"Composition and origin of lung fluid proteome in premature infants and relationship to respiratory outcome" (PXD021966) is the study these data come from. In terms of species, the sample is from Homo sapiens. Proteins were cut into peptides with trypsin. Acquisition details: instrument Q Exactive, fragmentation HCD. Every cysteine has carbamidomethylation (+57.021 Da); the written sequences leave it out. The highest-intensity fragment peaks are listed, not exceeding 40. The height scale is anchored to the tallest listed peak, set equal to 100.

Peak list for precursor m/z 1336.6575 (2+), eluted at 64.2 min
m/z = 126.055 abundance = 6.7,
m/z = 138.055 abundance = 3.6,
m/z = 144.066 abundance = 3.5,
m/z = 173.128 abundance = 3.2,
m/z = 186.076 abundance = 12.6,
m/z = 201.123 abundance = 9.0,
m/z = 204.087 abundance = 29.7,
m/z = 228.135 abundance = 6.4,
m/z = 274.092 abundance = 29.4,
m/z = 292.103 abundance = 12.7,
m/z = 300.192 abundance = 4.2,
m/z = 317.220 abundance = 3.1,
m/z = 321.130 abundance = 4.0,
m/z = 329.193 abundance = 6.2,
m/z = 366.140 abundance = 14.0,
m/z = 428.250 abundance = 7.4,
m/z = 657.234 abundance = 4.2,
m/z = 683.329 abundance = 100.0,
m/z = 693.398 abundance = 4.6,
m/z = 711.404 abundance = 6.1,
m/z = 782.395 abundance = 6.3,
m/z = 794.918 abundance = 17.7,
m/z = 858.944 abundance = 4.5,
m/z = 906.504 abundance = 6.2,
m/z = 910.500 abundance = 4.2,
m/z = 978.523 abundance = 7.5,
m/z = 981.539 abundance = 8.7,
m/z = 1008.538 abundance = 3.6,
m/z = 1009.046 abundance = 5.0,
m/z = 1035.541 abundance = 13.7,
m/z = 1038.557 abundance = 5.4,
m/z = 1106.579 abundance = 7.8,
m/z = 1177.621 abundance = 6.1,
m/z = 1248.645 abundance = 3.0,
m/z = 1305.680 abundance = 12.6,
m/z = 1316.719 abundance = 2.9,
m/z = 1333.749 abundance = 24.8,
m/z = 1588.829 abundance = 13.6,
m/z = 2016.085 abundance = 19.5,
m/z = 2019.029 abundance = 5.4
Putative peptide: TVVQPSVGAAAGPVVPPCPGR and O-linked sugar of composition HexNAc1Hex1NeuAc1 (+656.228 Da), position not fixed by the fragments (confidence 90%)
Precursor neutral mass: 2671.300 Da
Peak identities: 138.06 -> oxonium HexNAc fragment, 144.07 -> oxonium HexNAc fragment, 173.13 -> a2, 186.08 -> oxonium HexNAc-H2O, 201.12 -> b2, 204.09 -> oxonium HexNAc, 228.14 -> int. VQ, 274.09 -> oxonium NeuAc-H2O, 292.10 -> oxonium NeuAc, 300.19 -> b3, 329.19 -> y3, 366.14 -> oxonium HexHexNAc, 428.25 -> b4, 657.23 -> oxonium HexHexNAcNeuAc, 683.33 -> y6, 693.40 -> b7-H2O, 711.40 -> b7, 782.40 -> y7, 794.92 -> y17++, 858.94 -> y18++, 910.50 -> b10, 978.52 -> y9, 981.54 -> b11, 1008.54 -> Y0++, 1009.05 -> Y0++ isotope, 1035.54 -> y10, 1038.56 -> b12, 1106.58 -> y11, 1177.62 -> y12, 1248.65 -> y13, 1305.68 -> y14, 1316.72 -> b15-NH3, 1333.75 -> b15, 1588.83 -> y17, 2016.09 -> Y0